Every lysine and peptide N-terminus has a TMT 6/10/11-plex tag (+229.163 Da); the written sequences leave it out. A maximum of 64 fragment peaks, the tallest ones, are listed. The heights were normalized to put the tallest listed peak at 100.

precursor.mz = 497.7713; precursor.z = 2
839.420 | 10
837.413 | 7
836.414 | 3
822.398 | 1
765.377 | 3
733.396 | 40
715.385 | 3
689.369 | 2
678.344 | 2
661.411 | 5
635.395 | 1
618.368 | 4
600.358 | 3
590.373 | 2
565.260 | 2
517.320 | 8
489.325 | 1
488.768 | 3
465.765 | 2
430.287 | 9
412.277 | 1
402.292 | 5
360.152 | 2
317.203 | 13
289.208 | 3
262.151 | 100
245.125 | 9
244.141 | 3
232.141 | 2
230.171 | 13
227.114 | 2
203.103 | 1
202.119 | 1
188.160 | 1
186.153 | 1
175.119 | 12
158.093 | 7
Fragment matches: 158.093 y_1-NH3, 175.119 y_1, 230.171 cleaved tag, 244.141 y_2-H2O, 245.125 y_2-NH3, 262.151 y_2, 289.208 a_1, 317.203 b_1, 360.152 y_3-NH3, 402.292 a_2, 412.277 b_2-H2O, 430.287 b_2, 488.768 precursor-H2O++, 489.325 a_3, 517.320 b_3, 565.260 y_5, 590.373 a_4, 600.358 b_4-H2O, 618.368 b_4, 678.344 y_6, 715.385 b_5-H2O, 733.396 b_5
Top candidate: SISTDSR
Conf.: 0.99
PTMs: only the fixed ones; Chemical formula: C37[13C]4H72N11[15N]O16; Monoisotopic mass: 993.5294 Da; Matched intensity: 86%; Bond coverage: 6 of 6; Source protein: Trehalose transporter 1 (Tret1, A1Z8N1); Species: Drosophila melanogaster; Neutral mass: 993.528 Da; Residues whose order the peaks leave open: none

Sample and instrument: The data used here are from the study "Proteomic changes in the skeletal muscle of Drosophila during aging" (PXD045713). organism=Drosophila melanogaster. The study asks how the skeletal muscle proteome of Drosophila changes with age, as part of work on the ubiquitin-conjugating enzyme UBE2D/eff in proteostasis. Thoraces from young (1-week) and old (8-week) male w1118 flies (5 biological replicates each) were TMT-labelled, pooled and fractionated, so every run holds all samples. Conditions of this sample: run type: fraction series; strain: w1118; material: thorax (skeletal muscle), male; mixed conditions: age 1 week and 8 weeks; fraction: 9. Digestion enzyme: trypsin. Data were collected with HCD fragmentation on Orbitrap Fusion.